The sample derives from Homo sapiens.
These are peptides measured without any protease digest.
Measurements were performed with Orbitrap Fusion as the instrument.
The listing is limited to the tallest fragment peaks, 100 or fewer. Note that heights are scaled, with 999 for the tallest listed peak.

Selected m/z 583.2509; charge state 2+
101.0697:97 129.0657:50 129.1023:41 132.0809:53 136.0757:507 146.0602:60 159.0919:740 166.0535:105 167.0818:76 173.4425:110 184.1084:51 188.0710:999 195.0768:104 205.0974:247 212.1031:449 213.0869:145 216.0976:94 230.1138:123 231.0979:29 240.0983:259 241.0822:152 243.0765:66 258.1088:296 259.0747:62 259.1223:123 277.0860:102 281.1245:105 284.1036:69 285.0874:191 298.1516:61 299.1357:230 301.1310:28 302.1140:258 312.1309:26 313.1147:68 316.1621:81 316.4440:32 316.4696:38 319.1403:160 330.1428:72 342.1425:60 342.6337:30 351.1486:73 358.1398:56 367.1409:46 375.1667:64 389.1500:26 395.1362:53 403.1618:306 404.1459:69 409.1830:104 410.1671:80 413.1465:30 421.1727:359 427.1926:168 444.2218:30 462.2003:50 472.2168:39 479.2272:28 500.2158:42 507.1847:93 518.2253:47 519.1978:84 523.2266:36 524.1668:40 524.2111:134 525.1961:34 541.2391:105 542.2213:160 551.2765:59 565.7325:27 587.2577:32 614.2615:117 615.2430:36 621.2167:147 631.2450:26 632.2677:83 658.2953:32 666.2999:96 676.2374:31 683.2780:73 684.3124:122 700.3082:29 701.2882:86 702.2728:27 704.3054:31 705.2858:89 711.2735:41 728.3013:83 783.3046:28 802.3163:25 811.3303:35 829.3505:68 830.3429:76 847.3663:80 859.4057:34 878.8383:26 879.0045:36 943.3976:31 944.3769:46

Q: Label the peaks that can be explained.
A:
m/z 159.0919: immonium W
m/z 136.0757: immonium Y
m/z 212.1031: PN internal
m/z 421.1727: b3
m/z 403.1618: b3-H2O
m/z 258.1088: b2
m/z 240.0983: b2-H2O
m/z 302.1140: y2-NH3
m/z 205.0974: y1
m/z 299.1357: PNS internal
m/z 427.1926: PNSQ internal
m/z 319.1403: y2
m/z 241.0822: b2-NH3
m/z 230.1138: a2
m/z 614.2615: b5-H2O
m/z 541.2391: PNSQN internal
m/z 281.1245: PNS-H2O internal
m/z 101.0697: a1
m/z 216.0976: SQ internal
m/z 701.2882: b6-H2O
m/z 728.3013: y6-NH3
m/z 632.2677: b5
m/z 847.3663: b7
m/z 330.1428: NSQ internal
m/z 404.1459: b3-NH3
m/z 829.3505: b7-H2O
m/z 375.1667: YPN internal
m/z 184.1084: PN-CO internal
m/z 462.2003: YPNS internal
m/z 518.2253: b4
m/z 944.3769: b8-NH3
m/z 500.2158: b4-H2O
m/z 615.2430: b5-NH3
m/z 943.3976: b8-H2O
m/z 301.1310: y2-H2O
m/z 702.2728: b6-NH3
m/z 631.2450: y5-NH3
m/z 312.1309: NSQ-H2O internal

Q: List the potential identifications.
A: QEYPNSQNW (confidence 99%)